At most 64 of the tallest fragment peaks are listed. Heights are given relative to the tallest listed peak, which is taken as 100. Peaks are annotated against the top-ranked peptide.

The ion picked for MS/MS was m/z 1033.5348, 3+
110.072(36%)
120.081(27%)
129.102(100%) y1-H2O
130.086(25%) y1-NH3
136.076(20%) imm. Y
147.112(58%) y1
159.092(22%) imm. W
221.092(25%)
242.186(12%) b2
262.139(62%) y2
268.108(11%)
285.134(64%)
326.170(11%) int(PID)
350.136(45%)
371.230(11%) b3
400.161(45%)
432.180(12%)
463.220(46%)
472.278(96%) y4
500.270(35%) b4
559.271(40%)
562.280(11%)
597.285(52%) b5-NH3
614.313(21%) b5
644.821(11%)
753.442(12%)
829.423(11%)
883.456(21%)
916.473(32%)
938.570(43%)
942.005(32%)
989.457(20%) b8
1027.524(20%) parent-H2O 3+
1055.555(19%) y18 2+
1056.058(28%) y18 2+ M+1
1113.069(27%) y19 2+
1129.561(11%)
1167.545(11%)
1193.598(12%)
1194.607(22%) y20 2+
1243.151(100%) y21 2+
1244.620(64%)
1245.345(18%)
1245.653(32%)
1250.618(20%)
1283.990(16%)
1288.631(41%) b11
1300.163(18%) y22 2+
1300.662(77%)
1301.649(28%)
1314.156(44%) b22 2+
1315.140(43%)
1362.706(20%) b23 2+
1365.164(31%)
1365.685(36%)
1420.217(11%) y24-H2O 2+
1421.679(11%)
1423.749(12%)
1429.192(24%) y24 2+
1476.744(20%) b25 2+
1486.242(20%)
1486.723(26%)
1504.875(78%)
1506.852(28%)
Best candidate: KLEENPYDLDAWSILIREAQNQPIDK
Confidence in the match: fairly high, 90%
Modifications: none
Formula: C138H216N36O45
Monoisotopic mass: 3097.5720 Da
Precursor mass error: +3.4 ppm
Explained intensity: 46%
Cleavages seen: 12 of 25

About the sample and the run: Sample origin: Homo sapiens. Conditions of this sample: method: Q Exactive, LC-MS/MS. Proteins were digested with trypsin. The method of fragmentation was HCD.